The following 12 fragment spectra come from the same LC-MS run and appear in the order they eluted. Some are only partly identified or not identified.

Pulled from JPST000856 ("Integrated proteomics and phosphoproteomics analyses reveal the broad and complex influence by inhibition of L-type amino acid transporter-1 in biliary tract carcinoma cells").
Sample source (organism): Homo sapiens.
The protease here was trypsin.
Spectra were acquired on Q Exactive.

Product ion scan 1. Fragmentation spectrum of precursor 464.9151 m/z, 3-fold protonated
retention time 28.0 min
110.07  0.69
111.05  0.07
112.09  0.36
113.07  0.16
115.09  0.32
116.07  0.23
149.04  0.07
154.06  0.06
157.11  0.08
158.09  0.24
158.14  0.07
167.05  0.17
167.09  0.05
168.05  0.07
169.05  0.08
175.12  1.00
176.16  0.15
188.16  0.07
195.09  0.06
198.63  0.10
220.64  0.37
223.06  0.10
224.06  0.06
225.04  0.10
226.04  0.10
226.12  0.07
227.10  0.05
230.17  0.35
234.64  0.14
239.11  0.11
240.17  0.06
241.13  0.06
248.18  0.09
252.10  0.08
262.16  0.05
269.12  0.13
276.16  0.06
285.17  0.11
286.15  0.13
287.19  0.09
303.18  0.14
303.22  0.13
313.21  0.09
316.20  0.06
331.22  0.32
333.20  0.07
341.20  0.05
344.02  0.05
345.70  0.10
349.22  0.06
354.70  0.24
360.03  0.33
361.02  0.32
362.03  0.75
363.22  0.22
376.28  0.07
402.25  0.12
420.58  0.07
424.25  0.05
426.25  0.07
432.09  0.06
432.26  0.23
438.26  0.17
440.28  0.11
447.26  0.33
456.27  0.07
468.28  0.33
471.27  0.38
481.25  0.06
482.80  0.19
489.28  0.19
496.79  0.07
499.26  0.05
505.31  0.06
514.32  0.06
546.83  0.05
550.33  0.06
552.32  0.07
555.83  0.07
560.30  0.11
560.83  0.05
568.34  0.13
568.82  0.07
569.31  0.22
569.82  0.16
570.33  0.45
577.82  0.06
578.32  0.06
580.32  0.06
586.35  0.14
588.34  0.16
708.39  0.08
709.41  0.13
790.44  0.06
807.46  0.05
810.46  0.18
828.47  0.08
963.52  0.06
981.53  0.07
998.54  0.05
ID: [TMT6plex]-THTRVS[Phospho]VQR (0.90); else [TMT6plex]-THT[Phospho]RVSVQR (0.10)
These differ only in where the modification sits.
Modifications: a TMT 6/10/11-plex tag on the N-terminus and phosphorylation on S6
Elemental formula: C52[13C]4H99N19[15N]O19P
Calculated mass: 1391.7238 Da
Precursor mass error: -0.2 ppm
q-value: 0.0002
Protein's organism: Homo sapiens
Order not shown by the fragments: V5-S6
Peak identities for the first candidate:
imm H 110.07
imm R-NH3 112.09
y1-H2O 157.11
y1-NH3 158.09
y1 175.12
tag ion 230.17
b2^2+ 234.64
b3-H2O^2+ 276.16
b3^2+ 285.17
y2-NH3 286.15
y2 303.18
a1 303.22
b1 331.22
b4-NH3^2+ 354.70
b4^2+ 363.22
y3 402.25
parent-H3PO4^3+ 432.26
a2 440.28
b6-H3PO4^2+ 447.26
b2 468.28
y4-H3PO4 471.27
b7-H3PO4^2+ 496.79
b8-H3PO4^2+ 560.83
y5-H3PO4 570.33
b4-NH3 708.39
b5-NH3 807.46

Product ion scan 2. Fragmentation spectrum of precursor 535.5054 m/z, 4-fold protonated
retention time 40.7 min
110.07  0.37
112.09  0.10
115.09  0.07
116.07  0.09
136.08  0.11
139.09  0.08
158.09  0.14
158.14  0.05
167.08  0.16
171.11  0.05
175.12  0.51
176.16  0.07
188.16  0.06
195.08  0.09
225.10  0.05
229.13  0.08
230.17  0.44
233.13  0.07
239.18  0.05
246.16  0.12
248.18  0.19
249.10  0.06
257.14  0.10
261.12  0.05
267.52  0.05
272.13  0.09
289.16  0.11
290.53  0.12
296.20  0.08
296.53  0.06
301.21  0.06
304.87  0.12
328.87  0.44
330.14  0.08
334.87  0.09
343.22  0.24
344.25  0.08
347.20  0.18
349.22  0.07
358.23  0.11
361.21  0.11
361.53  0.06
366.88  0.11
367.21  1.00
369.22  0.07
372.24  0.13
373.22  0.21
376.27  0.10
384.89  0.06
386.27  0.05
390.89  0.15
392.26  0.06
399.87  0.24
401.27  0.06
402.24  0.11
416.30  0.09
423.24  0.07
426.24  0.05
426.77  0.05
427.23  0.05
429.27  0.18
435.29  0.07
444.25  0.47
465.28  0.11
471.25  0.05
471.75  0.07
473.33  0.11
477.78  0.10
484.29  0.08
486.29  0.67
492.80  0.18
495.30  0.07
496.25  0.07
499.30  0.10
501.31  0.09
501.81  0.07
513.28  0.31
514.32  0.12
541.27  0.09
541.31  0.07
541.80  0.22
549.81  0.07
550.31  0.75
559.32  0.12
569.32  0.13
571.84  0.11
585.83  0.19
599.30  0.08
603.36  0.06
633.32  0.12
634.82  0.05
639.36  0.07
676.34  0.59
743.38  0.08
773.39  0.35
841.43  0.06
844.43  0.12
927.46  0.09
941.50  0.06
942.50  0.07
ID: [TMT6plex]-RK[TMT6plex]GS[Phospho]DDAPYS[Phospho]PTAR (0.99)
Modifications: a TMT 6/10/11-plex tag on the N-terminus, a TMT 6/10/11-plex tag on K2, phosphorylation on S4 and phosphorylation on S10
Elemental formula: C79[13C]8H143N23[15N]2O33P2
Calculated mass: 2137.9964 Da
Precursor mass error: -1.8 ppm
Protein's organism: Homo sapiens
Order not shown by the fragments: K2-G3, S4-D5, P8-S10
Peak identities:
imm R-NH3 112.09
imm Y 136.08
y1-NH3 158.09
y1 175.12
y2-NH3 229.13
tag ion 230.17
y2 246.16
y5-H3PO4^2+ 257.14
b3^3+ 267.52
y3 347.20
b5^3+ 361.53
b1 386.27
b3-NH3^2+ 392.26
b6^3+ 399.87
y4-H2O 426.24
y4-NH3 427.23
b4-H3PO4^2+ 435.29
y4 444.25
b5-H3PO4^2+ 492.80
y5-H3PO4 513.28
b6-H3PO4^2+ 550.31
b7-H3PO4^2+ 585.83
b6^2+ 599.30
b7^2+ 634.82
y6-H3PO4 676.34
y7-H3PO4 773.39
y8-H3PO4 844.43

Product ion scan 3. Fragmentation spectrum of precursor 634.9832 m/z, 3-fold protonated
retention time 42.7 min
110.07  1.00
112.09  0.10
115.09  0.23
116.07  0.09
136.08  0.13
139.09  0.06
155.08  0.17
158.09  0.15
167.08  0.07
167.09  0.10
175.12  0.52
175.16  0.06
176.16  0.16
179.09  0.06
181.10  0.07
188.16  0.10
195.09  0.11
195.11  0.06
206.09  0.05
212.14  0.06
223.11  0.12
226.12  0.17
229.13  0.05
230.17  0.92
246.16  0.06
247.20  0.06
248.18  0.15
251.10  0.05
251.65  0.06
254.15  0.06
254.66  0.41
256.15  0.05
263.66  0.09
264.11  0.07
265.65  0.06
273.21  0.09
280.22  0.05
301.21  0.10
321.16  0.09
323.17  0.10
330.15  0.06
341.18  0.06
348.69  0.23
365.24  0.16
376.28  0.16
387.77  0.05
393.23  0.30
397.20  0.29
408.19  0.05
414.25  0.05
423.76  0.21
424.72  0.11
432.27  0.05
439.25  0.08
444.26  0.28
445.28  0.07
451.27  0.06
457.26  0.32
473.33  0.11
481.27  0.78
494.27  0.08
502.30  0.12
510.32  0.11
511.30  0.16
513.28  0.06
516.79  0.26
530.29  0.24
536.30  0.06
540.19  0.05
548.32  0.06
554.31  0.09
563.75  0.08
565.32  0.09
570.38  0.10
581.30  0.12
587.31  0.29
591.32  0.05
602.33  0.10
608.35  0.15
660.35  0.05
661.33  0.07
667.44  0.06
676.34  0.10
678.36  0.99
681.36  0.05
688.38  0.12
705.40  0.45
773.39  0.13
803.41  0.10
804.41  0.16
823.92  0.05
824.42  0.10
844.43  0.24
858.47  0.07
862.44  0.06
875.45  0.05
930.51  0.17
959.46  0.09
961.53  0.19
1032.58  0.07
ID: [TMT6plex]-K[TMT6plex]GSDDAPYS[Phospho]PTAR (0.99)
Modifications: a TMT 6/10/11-plex tag on the N-terminus, a TMT 6/10/11-plex tag on K1 and phosphorylation on S9
Elemental formula: C73[13C]8H130N19[15N]2O29P
Calculated mass: 1901.9290 Da
Precursor mass error: -0.6 ppm
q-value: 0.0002
Protein's organism: Homo sapiens
Order not shown by the fragments: K1-D4, Y8-S9, P10-T11
Peak identities:
imm R-NH3 112.09
imm Y 136.08
y1-NH3 158.09
y1 175.12
y2-NH3 229.13
tag ion 230.17
y2 246.16
b4^2+ 423.76
y4 444.26
b5^2+ 481.27
y5-H3PO4 513.28
b6^2+ 516.79
b7^2+ 565.32
parent-H3PO4^3+ 602.33
y6-H3PO4 676.34
b9-H3PO4^2+ 681.36
y7-H3PO4 773.39
y8-H3PO4 844.43
y9-H3PO4 959.46
b5 961.53
b6 1032.58

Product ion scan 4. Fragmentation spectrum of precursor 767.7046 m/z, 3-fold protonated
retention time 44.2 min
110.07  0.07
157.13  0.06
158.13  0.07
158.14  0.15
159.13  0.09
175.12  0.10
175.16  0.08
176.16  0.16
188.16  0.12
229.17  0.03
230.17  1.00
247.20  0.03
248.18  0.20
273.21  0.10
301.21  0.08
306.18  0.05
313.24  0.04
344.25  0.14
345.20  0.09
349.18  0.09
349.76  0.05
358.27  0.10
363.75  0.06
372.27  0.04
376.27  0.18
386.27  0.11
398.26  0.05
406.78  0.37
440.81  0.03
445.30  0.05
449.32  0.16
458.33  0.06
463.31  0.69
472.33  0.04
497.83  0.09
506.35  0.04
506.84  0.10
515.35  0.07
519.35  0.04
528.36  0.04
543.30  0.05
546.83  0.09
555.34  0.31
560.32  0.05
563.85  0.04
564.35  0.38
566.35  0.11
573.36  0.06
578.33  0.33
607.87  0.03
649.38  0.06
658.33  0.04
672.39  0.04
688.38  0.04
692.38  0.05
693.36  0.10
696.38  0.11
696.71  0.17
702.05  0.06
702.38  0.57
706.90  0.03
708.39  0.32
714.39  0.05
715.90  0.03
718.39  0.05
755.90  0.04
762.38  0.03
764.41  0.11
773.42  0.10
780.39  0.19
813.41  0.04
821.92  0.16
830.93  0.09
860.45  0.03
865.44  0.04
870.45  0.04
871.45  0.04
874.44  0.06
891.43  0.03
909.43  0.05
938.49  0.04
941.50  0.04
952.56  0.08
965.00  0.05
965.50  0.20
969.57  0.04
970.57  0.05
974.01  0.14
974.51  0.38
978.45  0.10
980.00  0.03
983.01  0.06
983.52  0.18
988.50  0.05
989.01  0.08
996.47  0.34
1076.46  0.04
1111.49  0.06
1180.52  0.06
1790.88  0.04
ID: [TMT6plex]-RK[TMT6plex]S[Phospho]LSDS[Phospho]ESDDSK[TMT6plex] (0.45); else [TMT6plex]-RK[TMT6plex]S[Phospho]LSDSES[Phospho]DDSK[TMT6plex] (0.30); else [TMT6plex]-RK[TMT6plex]S[Phospho]LS[Phospho]DSESDDSK[TMT6plex] (0.15); else [TMT6plex]-RK[TMT6plex]SLS[Phospho]DS[Phospho]ESDDSK[TMT6plex] (0.05)
These differ only in where the modification sits.
Protein's organism: Homo sapiens
Peak identities for the first candidate:
tag ion 230.17
b2-NH3^2+ 363.75
b2^2+ 372.27
y1 376.27
b1 386.27
b3-H3PO4^2+ 406.78
y2-H2O 445.30
y2 463.31
b5-H3PO4^2+ 506.84
y3-H2O 560.32
b6-H3PO4^2+ 564.35
y3 578.33
y4 693.36
y5-H2O 762.38
y5 780.39
y6-H2O 891.43
y6 909.43
y7-H3PO4 978.45
y9-H3PO4 1180.52

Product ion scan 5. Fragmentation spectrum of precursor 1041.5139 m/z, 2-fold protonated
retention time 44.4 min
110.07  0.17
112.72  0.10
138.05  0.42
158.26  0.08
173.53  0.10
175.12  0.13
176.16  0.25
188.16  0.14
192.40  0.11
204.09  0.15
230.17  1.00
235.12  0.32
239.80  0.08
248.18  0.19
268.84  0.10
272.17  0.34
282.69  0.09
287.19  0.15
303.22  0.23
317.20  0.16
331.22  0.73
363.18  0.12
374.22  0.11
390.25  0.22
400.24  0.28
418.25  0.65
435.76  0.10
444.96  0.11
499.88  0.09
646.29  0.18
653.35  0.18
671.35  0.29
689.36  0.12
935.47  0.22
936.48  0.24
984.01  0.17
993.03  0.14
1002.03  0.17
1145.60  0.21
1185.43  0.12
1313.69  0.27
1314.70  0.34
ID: [TMT6plex]-TSPSS[Phospho]PAPLPHQEATPR (0.65); else [TMT6plex]-TSPS[Phospho]SPAPLPHQEATPR (0.20)
These differ only in where the modification sits.
Protein's organism: Homo sapiens
Peak identities for the first candidate:
imm H 110.07
y1 175.12
tag ion 230.17
y2 272.17
a1 303.22
b1 331.22
int. PHQ 363.18
a2 390.25
b2-H2O 400.24
b2 418.25
b5-H3PO4 671.35
y8 935.47
y8 13C 936.48
y10 1145.60
y12 1313.69
y12 13C 1314.70

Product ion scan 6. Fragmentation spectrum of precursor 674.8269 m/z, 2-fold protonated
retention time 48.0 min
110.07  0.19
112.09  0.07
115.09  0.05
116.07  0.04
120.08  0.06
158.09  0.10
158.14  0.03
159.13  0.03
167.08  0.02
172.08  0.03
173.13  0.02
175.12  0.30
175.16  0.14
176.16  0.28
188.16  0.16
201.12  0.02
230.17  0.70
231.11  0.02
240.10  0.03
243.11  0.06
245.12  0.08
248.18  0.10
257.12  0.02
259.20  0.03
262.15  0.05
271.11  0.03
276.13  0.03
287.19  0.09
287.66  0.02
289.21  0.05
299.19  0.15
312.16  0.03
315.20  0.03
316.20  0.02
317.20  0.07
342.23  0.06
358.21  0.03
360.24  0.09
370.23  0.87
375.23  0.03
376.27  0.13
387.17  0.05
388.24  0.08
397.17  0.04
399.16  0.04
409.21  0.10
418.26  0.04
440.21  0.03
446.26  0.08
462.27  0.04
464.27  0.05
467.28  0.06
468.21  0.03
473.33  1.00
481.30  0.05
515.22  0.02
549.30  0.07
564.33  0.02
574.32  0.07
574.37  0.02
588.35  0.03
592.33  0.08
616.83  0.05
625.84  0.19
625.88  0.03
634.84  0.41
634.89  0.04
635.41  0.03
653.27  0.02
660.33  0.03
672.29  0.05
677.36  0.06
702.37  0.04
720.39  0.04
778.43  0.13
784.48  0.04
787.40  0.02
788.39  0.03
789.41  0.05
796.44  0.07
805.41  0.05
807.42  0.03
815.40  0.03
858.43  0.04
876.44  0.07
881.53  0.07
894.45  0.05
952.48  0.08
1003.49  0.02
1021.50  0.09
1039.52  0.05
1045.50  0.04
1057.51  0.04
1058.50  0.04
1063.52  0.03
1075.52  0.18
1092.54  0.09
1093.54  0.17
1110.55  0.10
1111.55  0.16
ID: [TMT6plex]-S[Phospho]FQQSSLSR (0.99)
Modifications: a TMT 6/10/11-plex tag on the N-terminus and phosphorylation on S1
Elemental formula: C51[13C]4H91N15[15N]O21P
Calculated mass: 1347.6387 Da
Precursor mass error: +0.4 ppm
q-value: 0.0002
Protein's organism: Homo sapiens
Order not shown by the fragments: none
Peak identities:
imm R-NH3 112.09
imm F 120.08
y1-NH3 158.09
y1 175.12
tag ion 230.17
y2-NH3 245.12
y2 262.15
y3-NH3 358.21
y3 375.23
b1 397.17
b2-H3PO4 446.26
y4 462.27
y5 549.30
b3-H3PO4 574.32
parent-H3PO4^2+ 625.84
y6-NH3 660.33
b3 672.29
y6 677.36
b4-H3PO4 702.37
y7-H2O 787.40
y7-NH3 788.39
b5-H3PO4 789.41
y7 805.41
b6-H3PO4 876.44
y8 952.48

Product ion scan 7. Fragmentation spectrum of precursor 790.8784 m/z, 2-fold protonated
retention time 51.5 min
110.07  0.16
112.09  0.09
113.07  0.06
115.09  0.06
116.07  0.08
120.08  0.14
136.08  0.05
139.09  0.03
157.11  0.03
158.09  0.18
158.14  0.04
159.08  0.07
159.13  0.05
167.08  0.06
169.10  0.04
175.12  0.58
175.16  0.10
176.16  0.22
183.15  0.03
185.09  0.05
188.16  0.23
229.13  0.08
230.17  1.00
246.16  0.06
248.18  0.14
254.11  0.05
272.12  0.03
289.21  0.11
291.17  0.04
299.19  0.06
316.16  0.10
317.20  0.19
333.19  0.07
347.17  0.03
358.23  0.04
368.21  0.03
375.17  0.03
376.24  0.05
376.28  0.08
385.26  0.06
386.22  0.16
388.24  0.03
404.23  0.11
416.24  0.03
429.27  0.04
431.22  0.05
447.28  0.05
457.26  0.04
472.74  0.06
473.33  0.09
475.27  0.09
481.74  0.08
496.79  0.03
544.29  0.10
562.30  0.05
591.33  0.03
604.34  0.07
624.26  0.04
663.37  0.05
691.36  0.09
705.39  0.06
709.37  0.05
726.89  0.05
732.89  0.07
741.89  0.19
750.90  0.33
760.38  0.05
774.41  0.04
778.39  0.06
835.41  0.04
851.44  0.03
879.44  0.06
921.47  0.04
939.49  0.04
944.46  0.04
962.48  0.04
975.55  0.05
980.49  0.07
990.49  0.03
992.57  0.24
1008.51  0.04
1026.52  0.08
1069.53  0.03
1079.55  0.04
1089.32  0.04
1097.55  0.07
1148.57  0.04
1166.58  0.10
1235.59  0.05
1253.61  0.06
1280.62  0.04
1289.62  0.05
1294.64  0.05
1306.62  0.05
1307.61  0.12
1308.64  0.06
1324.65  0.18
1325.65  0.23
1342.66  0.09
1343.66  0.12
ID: [TMT6plex]-SSASFS[Phospho]TTAVSAR (0.95)
Modifications: a TMT 6/10/11-plex tag on the N-terminus and phosphorylation on S6
Elemental formula: C60[13C]4H107N17[15N]O26P
Calculated mass: 1579.7446 Da
Precursor mass error: -1.5 ppm
Protein's organism: Homo sapiens
Order not shown by the fragments: T8-V10
Peak identities:
imm R-NH3 112.09
imm F 120.08
y1-H2O 157.11
y1-NH3 158.09
y1 175.12
y2-NH3 229.13
tag ion 230.17
y2 246.16
a1 289.21
y3-NH3 316.16
b1 317.20
y3 333.19
a2 376.24
b2-H2O 386.22
b2 404.23
a3 447.28
b3-H2O 457.26
b3 475.27
b4-H2O 544.29
b4 562.30
y6 604.34
b5-H2O 691.36
y7 705.39
b5 709.37
parent-H3PO4^2+ 741.89
y8-H3PO4 774.41
b6-H3PO4 778.39
b7-H3PO4 879.44
y9-H3PO4 921.47
b8-H3PO4 980.49
y10-H3PO4 1008.51
y11-H3PO4 1079.55
y12-H3PO4 1166.58

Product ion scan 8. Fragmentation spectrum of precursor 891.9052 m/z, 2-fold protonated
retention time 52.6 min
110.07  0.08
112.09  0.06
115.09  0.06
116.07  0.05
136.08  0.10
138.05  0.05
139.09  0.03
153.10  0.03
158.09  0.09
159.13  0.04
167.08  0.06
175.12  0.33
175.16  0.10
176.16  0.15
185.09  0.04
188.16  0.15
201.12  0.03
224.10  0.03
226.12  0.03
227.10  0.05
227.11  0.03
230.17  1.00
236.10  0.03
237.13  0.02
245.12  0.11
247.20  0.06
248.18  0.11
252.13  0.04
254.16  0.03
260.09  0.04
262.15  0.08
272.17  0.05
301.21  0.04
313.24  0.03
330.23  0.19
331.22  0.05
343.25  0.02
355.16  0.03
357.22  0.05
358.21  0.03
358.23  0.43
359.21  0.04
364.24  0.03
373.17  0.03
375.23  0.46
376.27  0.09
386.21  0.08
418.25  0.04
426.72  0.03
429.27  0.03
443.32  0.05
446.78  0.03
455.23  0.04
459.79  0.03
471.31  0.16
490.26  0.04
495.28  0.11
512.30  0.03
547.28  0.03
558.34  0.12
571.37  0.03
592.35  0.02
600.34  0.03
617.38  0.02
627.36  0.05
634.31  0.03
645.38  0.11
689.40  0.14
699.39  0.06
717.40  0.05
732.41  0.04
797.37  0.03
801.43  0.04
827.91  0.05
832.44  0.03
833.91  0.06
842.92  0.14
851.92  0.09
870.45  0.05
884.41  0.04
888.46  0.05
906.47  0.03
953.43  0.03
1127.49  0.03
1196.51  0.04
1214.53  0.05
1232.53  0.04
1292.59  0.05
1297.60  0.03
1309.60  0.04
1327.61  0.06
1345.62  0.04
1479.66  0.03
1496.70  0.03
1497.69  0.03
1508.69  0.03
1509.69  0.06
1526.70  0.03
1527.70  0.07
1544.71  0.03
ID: [TMT6plex]-QLSSSS[Phospho]SYSGDISR (0.95)
Modifications: a TMT 6/10/11-plex tag on the N-terminus and phosphorylation on S6
Elemental formula: C67[13C]4H117N19[15N]O31P
Calculated mass: 1781.8036 Da
Precursor mass error: -4.3 ppm
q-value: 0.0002
Protein's organism: Homo sapiens
Order not shown by the fragments: none
Peak identities:
imm R-NH3 112.09
imm Y 136.08
y1-NH3 158.09
y1 175.12
int. LS 201.12
tag ion 230.17
y2-NH3 245.12
int. SGD 260.09
y2 262.15
a1 330.23
y3-H2O 357.22
y3-NH3 358.21
b1 358.23
int. SGDI 373.17
y3 375.23
a2 443.32
b2 471.31
y4 490.26
y5 547.28
b3 558.34
a4 617.38
b4-H2O 627.36
y6 634.31
b4 645.38
b5 732.41
y7 797.37
b6-H3PO4 801.43
parent-H3PO4^2+ 842.92
y8 884.41
b7-H3PO4 888.46
y9-H3PO4 953.43
y11-H3PO4 1127.49
y12-H3PO4 1214.53
y13-H3PO4 1327.61

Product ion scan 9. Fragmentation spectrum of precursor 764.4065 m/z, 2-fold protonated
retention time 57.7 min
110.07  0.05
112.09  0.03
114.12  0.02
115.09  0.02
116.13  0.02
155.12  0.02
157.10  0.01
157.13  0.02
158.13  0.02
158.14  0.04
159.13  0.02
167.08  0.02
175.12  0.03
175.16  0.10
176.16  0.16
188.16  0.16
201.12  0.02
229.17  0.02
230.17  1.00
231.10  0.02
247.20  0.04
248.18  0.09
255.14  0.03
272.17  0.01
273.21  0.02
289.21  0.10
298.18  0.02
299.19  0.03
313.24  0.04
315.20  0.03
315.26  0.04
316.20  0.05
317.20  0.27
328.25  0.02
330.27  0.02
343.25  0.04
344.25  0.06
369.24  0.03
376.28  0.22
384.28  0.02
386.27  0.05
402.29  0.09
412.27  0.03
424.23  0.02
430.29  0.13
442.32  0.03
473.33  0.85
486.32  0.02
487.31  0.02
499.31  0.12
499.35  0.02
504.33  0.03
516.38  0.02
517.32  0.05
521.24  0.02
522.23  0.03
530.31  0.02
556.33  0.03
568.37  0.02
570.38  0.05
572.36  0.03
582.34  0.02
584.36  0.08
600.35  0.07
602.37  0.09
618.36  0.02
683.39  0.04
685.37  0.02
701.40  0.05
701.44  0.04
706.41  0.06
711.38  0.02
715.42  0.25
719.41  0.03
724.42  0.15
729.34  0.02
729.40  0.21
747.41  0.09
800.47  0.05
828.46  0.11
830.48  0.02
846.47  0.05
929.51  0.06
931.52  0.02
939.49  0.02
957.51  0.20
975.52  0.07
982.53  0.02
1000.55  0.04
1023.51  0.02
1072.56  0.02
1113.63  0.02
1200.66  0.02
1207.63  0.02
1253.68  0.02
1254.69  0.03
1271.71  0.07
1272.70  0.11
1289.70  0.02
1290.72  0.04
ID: [TMT6plex]-SLST[Phospho]EVEPK[TMT6plex] (0.60); else [TMT6plex]-SLS[Phospho]TEVEPK[TMT6plex] (0.40)
These differ only in where the modification sits.
Protein's organism: Homo sapiens
Peak identities for the first candidate:
int. LS 201.12
tag ion 230.17
a1 289.21
b1 317.20
y1 376.28
a2 402.29
b2-H2O 412.27
b2 430.29
y2 473.33
b3-H2O 499.31
b3 517.32
y3-H2O 584.36
b4-H3PO4 600.35
y3 602.37
y4 701.44
parent-H3PO4^2+ 715.42
b5-H3PO4 729.40
b6-H3PO4 828.46
y5 830.48
b7-H3PO4 957.51
y7-H3PO4 1000.55
y8-H3PO4 1113.63

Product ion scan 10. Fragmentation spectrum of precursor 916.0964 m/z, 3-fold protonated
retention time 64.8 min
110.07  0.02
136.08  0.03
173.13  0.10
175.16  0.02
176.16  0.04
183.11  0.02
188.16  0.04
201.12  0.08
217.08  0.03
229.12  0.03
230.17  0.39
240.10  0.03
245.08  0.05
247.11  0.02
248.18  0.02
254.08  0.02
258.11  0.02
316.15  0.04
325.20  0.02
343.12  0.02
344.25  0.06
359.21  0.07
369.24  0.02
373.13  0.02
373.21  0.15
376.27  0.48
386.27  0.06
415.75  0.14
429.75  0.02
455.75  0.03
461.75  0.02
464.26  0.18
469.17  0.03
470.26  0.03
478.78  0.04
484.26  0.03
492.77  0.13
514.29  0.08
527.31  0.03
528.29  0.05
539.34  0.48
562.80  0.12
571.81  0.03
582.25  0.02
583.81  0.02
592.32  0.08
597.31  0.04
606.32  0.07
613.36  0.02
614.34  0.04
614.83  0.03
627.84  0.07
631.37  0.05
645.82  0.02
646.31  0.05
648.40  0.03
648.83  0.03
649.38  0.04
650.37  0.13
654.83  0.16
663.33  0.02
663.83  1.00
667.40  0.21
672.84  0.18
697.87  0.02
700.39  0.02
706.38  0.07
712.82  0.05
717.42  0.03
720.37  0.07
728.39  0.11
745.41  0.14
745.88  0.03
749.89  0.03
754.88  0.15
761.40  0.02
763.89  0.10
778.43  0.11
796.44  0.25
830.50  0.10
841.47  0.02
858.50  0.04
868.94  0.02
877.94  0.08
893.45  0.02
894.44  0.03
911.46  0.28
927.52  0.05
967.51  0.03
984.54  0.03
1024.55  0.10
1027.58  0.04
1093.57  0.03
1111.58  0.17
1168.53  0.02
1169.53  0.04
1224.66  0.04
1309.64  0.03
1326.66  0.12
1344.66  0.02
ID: [TMT6plex]-RTGSNIS[Phospho]GASS[Phospho]DISLDEQYK[TMT6plex] (0.80); else [TMT6plex]-RTGSNIS[Phospho]GAS[Phospho]SDISLDEQYK[TMT6plex] (0.10); else [TMT6plex]-RTGSNIS[Phospho]GASSDIS[Phospho]LDEQYK[TMT6plex] (0.05)
These differ only in where the modification sits.
Protein's organism: Homo sapiens
Peak identities for the first candidate:
imm Y 136.08
int. IS-CO 173.13
int. IS-H2O 183.11
int. IS 201.12
int. DE-CO 217.08
int. DI 229.12
tag ion 230.17
int. EQ-H2O 240.10
int. DE 245.08
int. EQ 258.11
int. DIS 316.15
int. DEQ 373.13
b5^2+ 373.21
y1 376.27
b1 386.27
b6^2+ 429.75
b7-H3PO4^2+ 464.26
b8-H3PO4^2+ 492.77
b3-NH3 527.31
b9-H3PO4^2+ 528.29
y2 539.34
b10-H3PO4^2+ 571.81
b4-H2O 613.36
b4-NH3 614.34
b4 631.37
y3-H2O 649.38
y3-NH3 650.37
y3 667.40
b12-H3PO4^2+ 712.82
a5 717.42
b5-NH3 728.39
b5 745.41
y4-H2O 778.43
y4 796.44
a6 830.50
b6-NH3 841.47
b6 858.50
y5-H2O 893.45
y5-NH3 894.44
y5 911.46
b7-H3PO4 927.52
b8-H3PO4 984.54
y6 1024.55
y7-H2O 1093.57
y7 1111.58
y8 1224.66

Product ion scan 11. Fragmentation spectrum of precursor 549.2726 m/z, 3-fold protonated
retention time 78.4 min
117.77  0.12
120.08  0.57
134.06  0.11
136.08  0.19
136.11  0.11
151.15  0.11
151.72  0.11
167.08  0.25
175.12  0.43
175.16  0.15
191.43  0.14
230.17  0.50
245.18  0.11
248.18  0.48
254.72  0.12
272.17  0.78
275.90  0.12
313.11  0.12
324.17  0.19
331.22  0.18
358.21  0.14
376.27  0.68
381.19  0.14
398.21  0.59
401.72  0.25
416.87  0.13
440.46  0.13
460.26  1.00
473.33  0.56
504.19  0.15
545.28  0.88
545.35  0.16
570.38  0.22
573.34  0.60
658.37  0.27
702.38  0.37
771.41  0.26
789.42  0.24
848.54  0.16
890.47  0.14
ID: [TMT6plex]-TELESTIFGS[Phospho]PR (0.99)
Modifications: a TMT 6/10/11-plex tag on the N-terminus and phosphorylation on S10
Elemental formula: C66[13C]4H114N16[15N]O26P
Calculated mass: 1644.7963 Da
Precursor mass error: -0.2 ppm
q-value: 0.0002
Protein's organism: Homo sapiens
Order not shown by the fragments: I7-S10
Peak identities:
imm F 120.08
y1 175.12
tag ion 230.17
y2 272.17
b1 331.22
y4-H3PO4 398.21
b2 460.26
y5-H3PO4 545.28
a3 545.35
b3 573.34
y6-H3PO4 658.37
b4 702.38
b5-H2O 771.41
b5 789.42
b6 890.47

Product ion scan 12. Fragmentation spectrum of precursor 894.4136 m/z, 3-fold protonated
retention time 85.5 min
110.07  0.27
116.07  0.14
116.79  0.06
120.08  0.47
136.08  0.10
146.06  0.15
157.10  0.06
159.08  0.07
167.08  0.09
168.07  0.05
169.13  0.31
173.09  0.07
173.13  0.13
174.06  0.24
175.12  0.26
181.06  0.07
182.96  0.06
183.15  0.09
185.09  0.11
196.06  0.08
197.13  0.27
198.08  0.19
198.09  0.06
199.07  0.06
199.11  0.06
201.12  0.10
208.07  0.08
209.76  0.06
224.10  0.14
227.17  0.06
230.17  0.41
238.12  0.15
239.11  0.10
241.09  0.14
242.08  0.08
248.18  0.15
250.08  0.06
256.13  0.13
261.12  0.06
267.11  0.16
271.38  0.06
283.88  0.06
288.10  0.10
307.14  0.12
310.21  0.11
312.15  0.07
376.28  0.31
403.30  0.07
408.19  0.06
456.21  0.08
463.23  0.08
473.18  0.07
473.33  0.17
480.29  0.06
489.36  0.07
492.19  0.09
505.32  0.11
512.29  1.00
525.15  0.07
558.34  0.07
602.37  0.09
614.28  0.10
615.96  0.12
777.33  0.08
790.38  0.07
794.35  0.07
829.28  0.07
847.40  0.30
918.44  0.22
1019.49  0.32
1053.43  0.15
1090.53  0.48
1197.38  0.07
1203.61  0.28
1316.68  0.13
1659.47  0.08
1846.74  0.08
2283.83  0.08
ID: [Acetyl]-MNTS[Phospho]PGTVGSDPVILATAGYDHTVR (0.65); else [Acetyl]-MNT[Phospho]SPGTVGSDPVILATAGYDHTVR (0.10); else [Acetyl]-MNTSPGTVGS[Phospho]DPVILATAGYDHTVR (0.05); else [Acetyl]-MNTSPGT[Phospho]VGSDPVILATAGYDHTVR (0.05)
These differ only in where the modification sits.
Protein's organism: Homo sapiens
Peak identities for the first candidate:
imm H 110.07
imm Y 136.08
a1 146.06
b1 174.06
y1 175.12
int. PGT-H2O 238.12
int. PGT 256.13
b2 288.10
int. PVI 310.21
int. DPV 312.15
y4 512.29
y6 790.38
y7 847.40
y8 918.44
y9 1019.49
y10 1090.53
y11 1203.61